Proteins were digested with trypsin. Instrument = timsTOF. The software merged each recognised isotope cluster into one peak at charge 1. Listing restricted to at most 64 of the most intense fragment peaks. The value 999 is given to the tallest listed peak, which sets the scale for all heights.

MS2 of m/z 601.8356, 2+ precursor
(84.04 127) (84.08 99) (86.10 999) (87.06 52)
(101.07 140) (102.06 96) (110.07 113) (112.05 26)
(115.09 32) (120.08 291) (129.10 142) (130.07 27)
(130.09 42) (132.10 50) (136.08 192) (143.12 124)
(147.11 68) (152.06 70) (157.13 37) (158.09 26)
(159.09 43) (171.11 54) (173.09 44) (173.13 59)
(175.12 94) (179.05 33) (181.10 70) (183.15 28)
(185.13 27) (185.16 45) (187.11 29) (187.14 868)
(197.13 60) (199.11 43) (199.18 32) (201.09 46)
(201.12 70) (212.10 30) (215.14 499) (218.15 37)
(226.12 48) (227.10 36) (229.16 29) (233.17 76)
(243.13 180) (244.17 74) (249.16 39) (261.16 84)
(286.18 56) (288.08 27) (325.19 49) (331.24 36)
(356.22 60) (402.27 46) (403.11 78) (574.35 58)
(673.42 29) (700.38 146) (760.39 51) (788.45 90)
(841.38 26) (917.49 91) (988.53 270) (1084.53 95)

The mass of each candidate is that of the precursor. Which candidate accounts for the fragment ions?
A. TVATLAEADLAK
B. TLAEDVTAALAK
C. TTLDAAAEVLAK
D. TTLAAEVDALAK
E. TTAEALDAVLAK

Candidate B.

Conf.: very strong
Interpreted peaks:
ion	m/z
Imm-L/I	86.10
a2	187.14
b2	215.14
y10	988.53
y1-H2O	129.10
Imm-E-H2O	84.04
Imm-K-NH3	84.08
Imm-E	102.06
y9	917.49
y8	788.45
y2-NH3	201.12
y1	147.11
b2-H2O	197.13
y6	574.35
b3	286.18
internal-AE	201.09
y4	402.27
internal-TA	173.09
y1-NH3	130.09
internal-LA-CO	157.13
y2	218.15
y3	331.24
y7	673.42
internal-LA	185.13